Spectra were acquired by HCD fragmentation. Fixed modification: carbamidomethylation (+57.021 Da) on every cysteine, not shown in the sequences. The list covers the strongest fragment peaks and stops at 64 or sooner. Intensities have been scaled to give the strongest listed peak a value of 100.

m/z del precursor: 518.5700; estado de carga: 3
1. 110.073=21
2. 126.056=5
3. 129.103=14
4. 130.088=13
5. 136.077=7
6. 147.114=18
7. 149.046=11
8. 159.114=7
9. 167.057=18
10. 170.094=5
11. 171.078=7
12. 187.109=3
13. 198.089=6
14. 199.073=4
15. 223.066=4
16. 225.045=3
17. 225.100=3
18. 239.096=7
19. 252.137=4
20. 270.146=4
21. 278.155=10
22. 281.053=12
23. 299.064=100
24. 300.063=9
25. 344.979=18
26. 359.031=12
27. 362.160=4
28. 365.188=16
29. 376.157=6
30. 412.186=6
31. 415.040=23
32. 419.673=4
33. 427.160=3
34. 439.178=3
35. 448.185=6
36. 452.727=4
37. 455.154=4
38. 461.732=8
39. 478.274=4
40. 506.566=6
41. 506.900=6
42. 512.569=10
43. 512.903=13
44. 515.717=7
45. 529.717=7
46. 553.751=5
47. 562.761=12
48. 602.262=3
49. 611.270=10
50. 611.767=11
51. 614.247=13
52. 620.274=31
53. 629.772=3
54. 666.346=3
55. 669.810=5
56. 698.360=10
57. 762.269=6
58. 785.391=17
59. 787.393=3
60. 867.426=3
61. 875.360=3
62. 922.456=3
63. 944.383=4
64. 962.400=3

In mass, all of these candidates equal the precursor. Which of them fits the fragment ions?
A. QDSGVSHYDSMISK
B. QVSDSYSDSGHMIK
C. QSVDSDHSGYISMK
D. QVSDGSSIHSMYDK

Choice C, QSVDSDHSGYISMK.

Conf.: strong
Assignments:
147.114	y1
278.155	y2
365.188	y3
478.274	y4
698.360	y6
785.391	y7
922.456	y8
461.732	y8++
562.761	y10++
620.274	y11++
669.810	y12++
129.103	y1-H2O
130.088	y1-NH3
452.727	y8-H2O++
553.751	y10-H2O++
611.270	y11-H2O++
611.767	y11-NH3++
198.089	b2-H2O
199.073	b2-NH3
412.186	b4-H2O
614.247	b6-H2O
376.157	b7-H2O++
419.673	b8-H2O++
448.185	b9-H2O++
529.717	b10-H2O++
629.772	b12-H2O++
512.569	prec-H2O+++
159.114	internal SV-CO
187.109	internal SV
225.100	internal HS
427.160	internal SDHS
455.154	internal DSDH
110.073	imm. H
136.077	imm. Y
512.903	prec-H2O+++ isotope